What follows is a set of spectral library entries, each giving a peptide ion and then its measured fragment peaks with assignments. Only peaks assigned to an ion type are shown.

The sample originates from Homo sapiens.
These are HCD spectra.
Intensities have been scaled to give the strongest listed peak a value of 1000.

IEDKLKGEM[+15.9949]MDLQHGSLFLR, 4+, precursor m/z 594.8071
peak 120.081 I=170 imm(F)
peak 175.119 I=305 y1
peak 215.139 I=415 a2
peak 242.149 I=67 LQ internal
peak 242.186 I=86 KL internal
peak 243.134 I=164 b2
peak 244.128 I=122 DK internal
peak 288.203 I=220 y2
peak 357.213 I=86 DKL internal
peak 415.237 I=419 y7++
peak 435.271 I=129 y3
peak 468.244 I=143 b4-H2O
peak 470.261 I=70 y8-H2O++
peak 470.753 I=68 y8-NH3++
peak 486.255 I=124 b4
peak 535.808 I=73 y9++
peak 548.355 I=117 y4
peak 635.387 I=218 y5
peak 653.803 I=70 b11++
peak 658.842 I=72 y11++
peak 692.408 I=1000 y6
peak 793.393 I=174 y14-CH4SO++
peak 825.390 I=124 y14++
peak 829.467 I=576 y7
peak 857.439 I=165 y15-CH4SO++
peak 889.440 I=105 y15++
peak 957.527 I=131 y8
peak 1070.608 I=71 y9
Conf.: 95%
Next best: IEDKLKGEMM[+15.9949]DLQHGSLFLR [5%]

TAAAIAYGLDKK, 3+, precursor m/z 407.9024
peak 115.088 I=143 AA-CO internal
peak 129.104 I=337 y1-H2O
peak 130.088 I=84 y1-NH3
peak 136.077 I=580 imm(Y)
peak 143.083 I=243 AA internal
peak 145.099 I=1000 a2
peak 147.115 I=181 y1
peak 157.135 I=285 AI-CO internal
peak 173.094 I=476 b2
peak 185.130 I=163 AI internal
peak 214.121 I=181 AAA internal
peak 226.121 I=173 b3-H2O
peak 244.132 I=369 b3
peak 256.168 I=217 AAI internal
peak 275.211 I=361 y2
peak 315.169 I=197 b4
peak 327.204 I=117 AAAI internal
peak 362.210 I=41 y6++
peak 390.238 I=127 y3
peak 410.244 I=94 b5-H2O
peak 428.255 I=82 b5
peak 449.209 I=111 YGLD internal
peak 454.274 I=133 y8++
peak 481.282 I=67 b6-H2O
peak 489.790 I=74 y9++
peak 490.290 I=86 y9++ iso1
peak 503.326 I=61 y4
peak 525.307 I=134 y10++
peak 560.346 I=692 y5
peak 723.411 I=539 y6
peak 794.450 I=790 y7
peak 907.533 I=152 y8
Conf.: 99%

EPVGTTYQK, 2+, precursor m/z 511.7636
peak 129.103 I=150 y1-H2O
peak 130.087 I=122 y1-NH3
peak 136.077 I=72 imm(Y)
peak 147.113 I=162 y1
peak 157.098 I=60 VG internal
peak 159.077 I=44 GT internal
peak 199.109 I=44 a2
peak 209.093 I=464 b2-H2O
peak 257.162 I=143 y2-H2O
peak 258.146 I=232 y2-NH3
peak 275.173 I=177 y2
peak 292.131 I=73 YQ internal
peak 308.162 I=48 b3-H2O
peak 340.176 I=73 y6-H2O++
peak 365.185 I=92 b4-H2O
peak 389.710 I=63 y7-H2O++
peak 438.236 I=238 y3
peak 447.240 I=53 y8++
peak 466.230 I=53 b5-H2O
peak 522.260 I=43 y4-NH3
peak 539.285 I=371 y4
peak 640.333 I=207 y5
peak 679.344 I=299 y6-H2O
peak 697.354 I=1000 y6
peak 778.413 I=92 y7-H2O
peak 796.424 I=332 y7
Conf.: 99%

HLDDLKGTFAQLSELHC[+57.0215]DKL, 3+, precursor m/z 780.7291
peak 120.081 I=455 imm(F)
peak 223.155 I=929 a2
peak 251.150 I=1000 b2
peak 260.197 I=241 y2
peak 298.097 I=171 HC[+57.0215] internal
peak 344.145 I=220 LDD internal
peak 348.167 I=103 b3-H2O
peak 366.177 I=155 b3
peak 375.224 I=105 y3
peak 404.160 I=135 C[+57.0215]DK internal
peak 413.124 I=178 HC[+57.0215]D internal
peak 467.223 I=120 SELH internal
peak 481.204 I=507 b4
peak 535.254 I=438 y4
peak 541.219 I=207 HC[+57.0215]DK internal
peak 566.293 I=208 a5
peak 594.288 I=501 b5
peak 613.811 I=103 b11++
peak 654.303 I=121 y5-H2O
peak 672.313 I=466 y5
peak 722.384 I=130 b6
peak 785.397 I=230 y6
peak 914.439 I=120 y7
peak 1001.471 I=460 y8
peak 1114.556 I=249 y9
peak 1225.591 I=112 y10-NH3
peak 1313.650 I=115 y11
Conf.: 99%